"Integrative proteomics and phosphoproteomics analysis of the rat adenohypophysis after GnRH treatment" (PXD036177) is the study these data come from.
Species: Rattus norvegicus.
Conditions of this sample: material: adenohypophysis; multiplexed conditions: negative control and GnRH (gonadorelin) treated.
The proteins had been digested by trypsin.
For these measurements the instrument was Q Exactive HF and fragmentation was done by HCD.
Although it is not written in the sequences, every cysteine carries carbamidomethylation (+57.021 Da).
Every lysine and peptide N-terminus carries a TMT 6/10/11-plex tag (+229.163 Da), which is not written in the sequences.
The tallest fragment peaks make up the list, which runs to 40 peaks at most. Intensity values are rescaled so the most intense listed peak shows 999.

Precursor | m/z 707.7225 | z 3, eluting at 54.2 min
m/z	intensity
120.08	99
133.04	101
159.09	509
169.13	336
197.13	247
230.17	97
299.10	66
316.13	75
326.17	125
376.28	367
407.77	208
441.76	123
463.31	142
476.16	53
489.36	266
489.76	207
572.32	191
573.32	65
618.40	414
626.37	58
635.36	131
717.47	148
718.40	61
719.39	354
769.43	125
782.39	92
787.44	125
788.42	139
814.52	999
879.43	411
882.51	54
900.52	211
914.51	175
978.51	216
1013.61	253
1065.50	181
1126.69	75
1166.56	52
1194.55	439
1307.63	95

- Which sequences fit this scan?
  DNLFCWEIPVEIK (0.99)

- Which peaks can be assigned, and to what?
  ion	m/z
y_1	376.28
y_2	489.36
y_3	618.40
y_4	717.47
y_5	814.52
y_5^2	407.77
b_3	572.32
b_4	719.39
b_5	879.43
b_6	1065.50
b_7	1194.55
b_8	1307.63
a_7	1166.56
int. PV-CO	169.13
int. PV	197.13
int. WE	316.13
int. PVE	326.17
int. CWE	476.16
imm(F)	120.08
imm(C(cam))	133.04
imm(W)	159.09
intact tag	230.17